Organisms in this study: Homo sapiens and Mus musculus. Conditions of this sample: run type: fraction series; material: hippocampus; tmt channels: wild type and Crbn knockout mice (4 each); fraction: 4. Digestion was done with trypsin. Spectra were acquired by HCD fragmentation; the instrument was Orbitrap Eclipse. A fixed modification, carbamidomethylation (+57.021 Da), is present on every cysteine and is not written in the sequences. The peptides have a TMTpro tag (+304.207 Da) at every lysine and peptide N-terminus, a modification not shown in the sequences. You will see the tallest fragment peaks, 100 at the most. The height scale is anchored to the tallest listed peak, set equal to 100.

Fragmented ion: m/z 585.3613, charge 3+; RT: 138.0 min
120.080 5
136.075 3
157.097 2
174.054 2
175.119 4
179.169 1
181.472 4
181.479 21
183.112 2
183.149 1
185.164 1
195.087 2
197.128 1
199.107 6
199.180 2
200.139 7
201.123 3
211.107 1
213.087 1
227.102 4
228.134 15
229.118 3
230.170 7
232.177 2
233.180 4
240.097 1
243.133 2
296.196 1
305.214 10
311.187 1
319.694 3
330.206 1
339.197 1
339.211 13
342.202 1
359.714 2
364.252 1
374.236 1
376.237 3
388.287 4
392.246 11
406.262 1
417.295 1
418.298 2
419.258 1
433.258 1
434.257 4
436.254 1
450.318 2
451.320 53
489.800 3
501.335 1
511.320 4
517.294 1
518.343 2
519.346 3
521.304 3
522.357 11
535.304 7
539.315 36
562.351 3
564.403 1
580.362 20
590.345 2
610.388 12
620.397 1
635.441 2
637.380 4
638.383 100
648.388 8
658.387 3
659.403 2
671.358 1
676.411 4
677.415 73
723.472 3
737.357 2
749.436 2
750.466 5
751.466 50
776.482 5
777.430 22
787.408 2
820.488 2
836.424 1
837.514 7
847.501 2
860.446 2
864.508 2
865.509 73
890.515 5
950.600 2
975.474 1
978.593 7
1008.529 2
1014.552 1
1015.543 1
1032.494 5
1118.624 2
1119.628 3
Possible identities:
1) SFVINIVPEK | very high
PTMs: only the fixed ones; Formula: C70[13C]14H138N14[15N]4O21; Theoretical neutral mass: 1753.0635 Da; Precursor mass error: -0.8 ppm; Matched intensity: 71%; Bond coverage: 9 of 9; Protein match: Intermembrane lipid transfer protein VPS13A (Vps13a, Q5H8C4); Protein's organism: Mus musculus; Residues the ladder does not order: none
Annotation: 120.080 -> imm. F; 197.128 -> VP internal; 199.107 -> PE-CO internal; 200.139 -> IN-CO internal; 227.102 -> PE internal; 228.134 -> IN internal; 305.214 -> intact tag; 330.206 -> y3-H2O++; 339.211 -> y3++; 364.252 -> a1; 392.246 -> b1; 451.320 -> y1; 511.320 -> a2; 521.304 -> b2-H2O; 539.315 -> b2; 562.351 -> y2-H2O; 580.362 -> y2; 610.388 -> a3; 638.383 -> b3; 659.403 -> y3-H2O; 677.415 -> y3; 723.472 -> a4; 751.466 -> b4; 776.482 -> y4; 837.514 -> a5; 847.501 -> b5-H2O; 865.509 -> b5; 950.600 -> a6; 978.593 -> b6